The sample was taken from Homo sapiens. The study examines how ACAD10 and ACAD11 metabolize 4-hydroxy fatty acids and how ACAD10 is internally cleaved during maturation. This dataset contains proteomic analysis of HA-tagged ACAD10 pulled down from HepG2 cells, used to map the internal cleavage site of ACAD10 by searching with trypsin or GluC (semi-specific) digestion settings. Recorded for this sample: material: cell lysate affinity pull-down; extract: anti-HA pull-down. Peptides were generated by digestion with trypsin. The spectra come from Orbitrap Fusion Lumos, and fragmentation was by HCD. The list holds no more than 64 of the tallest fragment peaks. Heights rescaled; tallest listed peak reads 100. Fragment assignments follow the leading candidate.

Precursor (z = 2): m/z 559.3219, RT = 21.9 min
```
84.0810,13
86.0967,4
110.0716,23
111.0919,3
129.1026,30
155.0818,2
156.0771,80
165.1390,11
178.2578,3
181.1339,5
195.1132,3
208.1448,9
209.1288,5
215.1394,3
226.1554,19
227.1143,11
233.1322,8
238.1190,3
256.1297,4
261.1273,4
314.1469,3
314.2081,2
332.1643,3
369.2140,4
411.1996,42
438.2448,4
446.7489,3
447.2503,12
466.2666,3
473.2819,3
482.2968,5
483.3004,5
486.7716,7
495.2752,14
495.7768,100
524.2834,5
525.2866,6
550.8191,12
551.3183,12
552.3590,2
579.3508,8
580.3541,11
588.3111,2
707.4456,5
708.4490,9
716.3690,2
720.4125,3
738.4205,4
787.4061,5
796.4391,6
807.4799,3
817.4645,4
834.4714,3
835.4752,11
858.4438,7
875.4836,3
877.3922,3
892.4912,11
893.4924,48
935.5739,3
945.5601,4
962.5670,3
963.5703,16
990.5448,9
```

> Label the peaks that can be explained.
y1 +H 156.0771
y2 +A 227.1143
y3 +S 314.1469
y4 +P 411.1996
y5 +L 524.2834
y7 +TL 738.4205
y9 +PG 892.4912
y9(2+) 446.7489
y10(2+) +P 495.2752
b2 +KP 226.1554
b7 707.4456
b10 +PSA 962.5670
b2-18 208.1448
b2-17 209.1288
internal-PGT-18 238.1190
internal-PGT 256.1297
internal-PGTL 369.2140
internal-PPGTL 466.2666
internal-PGTLL 482.2968
internal-PPGTLL 579.3508
Imm-K-17 84.0810
Imm-L/I 86.0967
Imm-H 110.0716

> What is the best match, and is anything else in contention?
KPPGTLLPSAH
P(correct): 99%